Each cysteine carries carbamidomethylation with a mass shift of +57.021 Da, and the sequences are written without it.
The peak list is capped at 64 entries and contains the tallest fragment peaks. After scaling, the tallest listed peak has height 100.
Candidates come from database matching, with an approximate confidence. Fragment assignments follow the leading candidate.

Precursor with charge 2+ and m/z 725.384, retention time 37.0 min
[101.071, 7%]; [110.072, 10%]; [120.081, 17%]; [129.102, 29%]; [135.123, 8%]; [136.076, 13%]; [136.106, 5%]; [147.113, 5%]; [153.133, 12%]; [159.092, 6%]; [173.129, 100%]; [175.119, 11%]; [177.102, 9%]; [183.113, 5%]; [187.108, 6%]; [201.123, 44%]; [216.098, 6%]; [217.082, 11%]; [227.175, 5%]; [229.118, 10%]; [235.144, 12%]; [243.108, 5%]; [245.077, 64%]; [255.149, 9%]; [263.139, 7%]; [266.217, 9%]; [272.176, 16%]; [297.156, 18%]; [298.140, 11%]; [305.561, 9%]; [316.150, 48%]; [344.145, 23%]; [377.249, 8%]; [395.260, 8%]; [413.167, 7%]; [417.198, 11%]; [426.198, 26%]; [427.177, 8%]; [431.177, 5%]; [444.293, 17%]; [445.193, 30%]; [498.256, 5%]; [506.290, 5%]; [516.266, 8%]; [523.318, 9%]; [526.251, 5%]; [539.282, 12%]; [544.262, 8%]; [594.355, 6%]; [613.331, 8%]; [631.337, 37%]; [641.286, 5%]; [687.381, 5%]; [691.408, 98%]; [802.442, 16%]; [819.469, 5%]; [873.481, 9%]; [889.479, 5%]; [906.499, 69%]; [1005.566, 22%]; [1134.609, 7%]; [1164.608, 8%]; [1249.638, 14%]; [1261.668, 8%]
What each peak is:
m/z 153.133: y1 +K[Label:13C(6)]
m/z 266.217: y2 +L
m/z 395.260: y3 +E
m/z 523.318: y4 +Q
m/z 594.355: y5 +A
m/z 691.408: y6 +P
m/z 819.469: y7 +Q
m/z 906.499: y8 +S
m/z 1005.566: y9 +V
m/z 1134.609: y10 +E
m/z 1249.638: y11 +D
m/z 201.123: b2 +SL
m/z 316.150: b3 +D
m/z 445.193: b4 +E
m/z 544.262: b5 +V
m/z 135.123: y1-H2O
m/z 136.106: y1-NH3
m/z 377.249: y3-H2O
m/z 506.290: y4-NH3
m/z 802.442: y7-NH3
m/z 889.479: y8-NH3
m/z 183.113: b2-H2O
m/z 298.140: b3-H2O
m/z 526.251: b5-H2O
m/z 173.129: a2
m/z 417.198: a4
m/z 516.266: a5
m/z 187.108: internal-VS
m/z 216.098: internal-SQ
m/z 217.082: internal-DE-CO
m/z 229.118: internal-LD
m/z 245.077: internal-DE
m/z 297.156: internal-QPA
m/z 344.145: internal-DEV
m/z 426.198: internal-PAQE
m/z 431.177: internal-DEVS
m/z 539.282: internal-PAQEL
m/z 101.071: immonium Q
Sequence: SLDEVSQPAQELK[Label:13C(6)] (prob. 99%)
Modifications: a heavy SILAC label on K13; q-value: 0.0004; Source protein: Collagen alpha-3(VI) chain (Col6a3, E9PWQ3); Residues: 560-572; Species: Mus musculus; Observed mass: 1448.753 Da; Residues whose order the peaks leave open: S1-L2

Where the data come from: The sample comes from Mus musculus. Recorded for this sample: treatment: pulsed SILAC heavy lysine diet. Digested with trypsin. MS/MS fragmentation: HCD.